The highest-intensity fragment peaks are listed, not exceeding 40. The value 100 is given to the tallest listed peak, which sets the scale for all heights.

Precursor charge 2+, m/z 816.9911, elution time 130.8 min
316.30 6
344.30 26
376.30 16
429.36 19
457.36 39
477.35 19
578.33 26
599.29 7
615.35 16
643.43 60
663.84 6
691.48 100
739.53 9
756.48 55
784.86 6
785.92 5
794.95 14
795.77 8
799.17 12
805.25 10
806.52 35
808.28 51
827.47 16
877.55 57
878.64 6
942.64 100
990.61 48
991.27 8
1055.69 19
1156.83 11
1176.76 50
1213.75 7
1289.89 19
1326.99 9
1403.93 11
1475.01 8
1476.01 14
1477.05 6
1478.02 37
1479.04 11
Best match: [TMT6plex]-NLWLADLTTK[TMT6plex]
Confidence in the match: 99%
Runners-up: none
Theoretical neutral mass: 1631.9652 Da; Mass error: +1.5 ppm; Cleavages seen: 9 of 9; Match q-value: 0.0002; Taxon: Paratrimastix pyriformis; Neutral mass: 1631.968 Da
Peak labels:
316.30 6 a1
344.30 26 b1
376.30 16 y1
429.36 19 a2
457.36 39 b2
477.35 19 y2
578.33 26 y3
599.29 7 n/a
615.35 16 a3
643.43 60 b3
663.84 6 n/a
691.48 100 y4
739.53 9 b4-17
756.48 55 b4
784.86 6 n/a
785.92 5 n/a
794.95 14 n/a
795.77 8 n/a
799.17 12 n/a
805.25 10 n/a
806.52 35 y5
808.28 51 p-18^2+
827.47 16 b5
877.55 57 y6
878.64 6 y6 M+1
942.64 100 b6
990.61 48 y7
991.27 8 n/a
1055.69 19 b7
1156.83 11 b8
1176.76 50 y8
1213.75 7 n/a
1289.89 19 y9
1326.99 9 n/a
1403.93 11 n/a
1475.01 8 n/a
1476.01 14 n/a
1477.05 6 n/a
1478.02 37 n/a
1479.04 11 n/a

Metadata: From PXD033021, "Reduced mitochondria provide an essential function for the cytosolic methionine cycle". Sample from Paratrimastix pyriformis. Sample conditions: material: cells; tmt channels: differential centrifugation subcellular fractions (LOPIT). Digest: trypsin. These are CID spectra acquired on Orbitrap Fusion. Low-resolution MS/MS; allow 0.5 m/z on fragment masses.